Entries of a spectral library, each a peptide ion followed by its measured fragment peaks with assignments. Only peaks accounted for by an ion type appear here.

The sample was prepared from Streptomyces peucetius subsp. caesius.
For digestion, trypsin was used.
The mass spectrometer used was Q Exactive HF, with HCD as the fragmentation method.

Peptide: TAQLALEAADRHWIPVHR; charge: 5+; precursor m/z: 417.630
145.097	16	a2
157.134	7	int(LA-CO)
159.092	63	imm(W)
169.134	5	int(PV-CO)
173.093	19	b2
175.119	27	y1
185.128	6	int(LA)
197.129	6	int(PV)
200.103	9	int(AQ)
215.139	8	int(LE-CO)
243.136	5	int(LE)
254.654	13	y4 2+
295.150	6	y2-NH3
301.151	23	b3
312.179	11	y2
313.186	7	int(AQL)
411.247	8	y3
414.233	6	b4
467.253	5	b5-H2O
468.249	5	b5-NH3
491.273	8	y4-NH3
508.300	100	y4
621.381	8	y5
679.364	8	y11 2+
679.863	10	y11 2+ M+1
735.375	5	y12-NH3 2+
743.883	8	y12 2+
Certainty: confident, 99%

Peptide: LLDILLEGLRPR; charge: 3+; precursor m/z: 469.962
112.088	4	imm(R-NH3)
175.119	7	y1
199.181	80	a2
201.124	35	int(LD-CO)
227.176	19	b2
229.119	29	int(LD)
255.145	3	y2-NH3
272.173	13	y2
299.693	15	y5 2+
342.203	30	b3
420.759	12	y7 2+
455.291	3	b4
477.300	29	y8 2+
533.841	57	y9 2+
581.354	11	y5-NH3
582.348	8	y10-H2O 2+
591.354	100	y10 2+
598.380	8	y5
647.897	26	y11 2+
710.398	14	y6-NH3
727.422	7	y6
823.482	13	y7-NH3
840.507	10	y7
936.559	8	y8-NH3
953.583	5	y8
Certainty: confident, 99%

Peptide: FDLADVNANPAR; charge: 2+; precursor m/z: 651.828
120.081	100	imm(F)
175.119	87	y1
214.118	18	int(VN)
235.108	24	a2
263.103	72	b2
300.155	18	int(DLA)
326.181	22	y3-NH3
343.208	28	y3
376.188	20	b3
457.252	16	y4
528.291	21	y5
642.334	66	y6
741.400	51	y7
856.425	75	y8
927.463	60	y9
Certainty: confident, 99%

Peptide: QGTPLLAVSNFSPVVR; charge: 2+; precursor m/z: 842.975
120.081	17	imm(F)
159.076	11	int(GT)
168.077	10	b2-H2O
169.061	10	b2-NH3
175.119	29	y1
183.149	39	int(PL-CO)
185.129	13	int(LA)
186.087	22	b2
211.144	44	int(PL)
269.125	26	b3-H2O
270.108	25	b3-NH3
287.135	21	b3
324.227	21	int(PLL)
367.159	13	b4-NH3
395.266	22	int(PLLA)
470.309	18	y4
480.247	23	b5-NH3
557.342	20	y5
593.333	14	b6-NH3
704.410	13	y6
818.452	18	y7
833.972	21	prec-H2O 2+
905.486	87	y8
1004.554	66	y9
1075.591	100	y10
1188.676	53	y11
1301.764	10	y12
1398.811	71	y13
Certainty: confident, 99%